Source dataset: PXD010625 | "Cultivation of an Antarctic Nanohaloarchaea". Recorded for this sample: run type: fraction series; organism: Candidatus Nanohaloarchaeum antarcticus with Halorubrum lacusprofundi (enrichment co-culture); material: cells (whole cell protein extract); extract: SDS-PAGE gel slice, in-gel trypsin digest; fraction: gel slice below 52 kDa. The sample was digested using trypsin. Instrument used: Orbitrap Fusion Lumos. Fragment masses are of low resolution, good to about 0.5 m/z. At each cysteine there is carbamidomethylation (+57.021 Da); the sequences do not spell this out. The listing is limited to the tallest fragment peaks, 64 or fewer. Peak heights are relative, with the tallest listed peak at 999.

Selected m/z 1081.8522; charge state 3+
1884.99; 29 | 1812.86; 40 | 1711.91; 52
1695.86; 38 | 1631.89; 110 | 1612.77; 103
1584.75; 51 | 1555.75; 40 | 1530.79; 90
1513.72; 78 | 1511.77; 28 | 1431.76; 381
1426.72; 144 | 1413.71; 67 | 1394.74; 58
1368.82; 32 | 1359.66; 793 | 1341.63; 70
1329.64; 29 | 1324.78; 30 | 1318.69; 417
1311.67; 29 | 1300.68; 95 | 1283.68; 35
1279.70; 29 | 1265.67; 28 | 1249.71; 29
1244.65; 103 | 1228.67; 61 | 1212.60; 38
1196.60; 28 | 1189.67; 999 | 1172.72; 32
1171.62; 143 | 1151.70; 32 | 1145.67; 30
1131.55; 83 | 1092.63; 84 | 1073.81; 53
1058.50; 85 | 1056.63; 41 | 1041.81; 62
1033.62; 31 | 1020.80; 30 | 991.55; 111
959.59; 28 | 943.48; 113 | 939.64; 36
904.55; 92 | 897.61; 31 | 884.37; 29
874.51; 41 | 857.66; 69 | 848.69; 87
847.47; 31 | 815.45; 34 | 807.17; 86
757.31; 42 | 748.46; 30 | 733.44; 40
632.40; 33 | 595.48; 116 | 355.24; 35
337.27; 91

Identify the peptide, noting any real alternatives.
GMIDGAEERGDLDPGVTVIEPTSGNTGSEIAR (99%)

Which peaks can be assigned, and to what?
1189.67 y12+, 1359.66 b13+, 1318.69 y13+, 1431.76 y14+, 1171.62 y12-H2O+, 595.48 y12++, 943.48 y28+++ or y19++, 991.55 y10+, 1631.89 y16+, 1612.77 b16+, 1244.65 b12+, 1300.68 y13-H2O+, 904.55 y9+, 1530.79 y15+, 848.69 b17-H2O++, 807.17 b16++, 1092.63 y11+, 1131.55 b11+, 1513.72 b15+, 1413.71 y14-H2O+, 1812.86 b18+, 733.44 y7+, 1695.86 b17-H2O+, 632.40 y6+, 847.47 y8+, 1884.99 y19+, 959.59 b9+

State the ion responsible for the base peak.
Identity of m/z 1189.67: y12+ - the last 12 residues (PTSGNTGSEIAR), charge 1+.

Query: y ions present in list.
y6, y7, y8, y9, y10, y11, y12, y13, y14, y15, y16 and y19.